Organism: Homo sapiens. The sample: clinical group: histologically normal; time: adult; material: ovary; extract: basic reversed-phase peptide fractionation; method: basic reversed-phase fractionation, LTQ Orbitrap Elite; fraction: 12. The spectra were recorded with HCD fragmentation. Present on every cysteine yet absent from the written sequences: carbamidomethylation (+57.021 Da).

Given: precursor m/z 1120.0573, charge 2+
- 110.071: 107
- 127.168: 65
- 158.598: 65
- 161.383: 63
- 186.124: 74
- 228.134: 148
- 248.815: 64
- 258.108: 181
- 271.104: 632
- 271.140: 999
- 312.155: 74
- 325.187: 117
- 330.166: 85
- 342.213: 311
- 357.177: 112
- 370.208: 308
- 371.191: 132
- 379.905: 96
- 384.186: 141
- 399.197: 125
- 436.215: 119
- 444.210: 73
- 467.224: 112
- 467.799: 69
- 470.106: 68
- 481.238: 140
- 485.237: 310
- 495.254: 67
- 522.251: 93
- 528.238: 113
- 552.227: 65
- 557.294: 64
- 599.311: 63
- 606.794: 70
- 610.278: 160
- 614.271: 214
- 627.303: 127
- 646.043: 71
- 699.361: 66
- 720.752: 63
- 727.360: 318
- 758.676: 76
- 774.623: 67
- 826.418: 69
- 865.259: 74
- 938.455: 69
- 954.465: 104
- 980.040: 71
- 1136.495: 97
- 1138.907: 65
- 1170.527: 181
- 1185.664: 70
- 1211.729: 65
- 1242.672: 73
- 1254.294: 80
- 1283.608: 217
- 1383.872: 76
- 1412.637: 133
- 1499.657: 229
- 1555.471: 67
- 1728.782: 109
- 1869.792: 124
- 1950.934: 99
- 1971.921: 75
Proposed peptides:
1. VGNVQELSELSEQVLETLHD (confidence 90%)
Precursor mass error: -0.7 ppm; Matched intensity: 59%
What each peak is:
| m/z | ion |
|---|---|
| 271.104 | y2 |
| 384.186 | y3 |
| 485.237 | y4 |
| 614.271 | y5 |
| 727.360 | y6 |
| 826.418 | y7 |
| 271.140 | b3 |
| 370.208 | b4 |
| 627.303 | b6 |
| 467.224 | y4-H2O |
| 1950.934 | y17-H2O |
| 481.238 | b5-NH3 |
| 610.278 | b6-NH3 |
| 938.455 | b9-H2O |
| 342.213 | a4 |
| 599.311 | a6 |
| 228.134 | int. VQ |
| 258.108 | int. QE |
| 312.155 | int. ELS-H2O |
| 330.166 | int. ELS |
| 357.177 | int. VQE |
| 371.191 | int. QEL |
| 399.197 | int. GNVQ |
| 444.210 | int. SEQV |
| 110.071 | immonium H |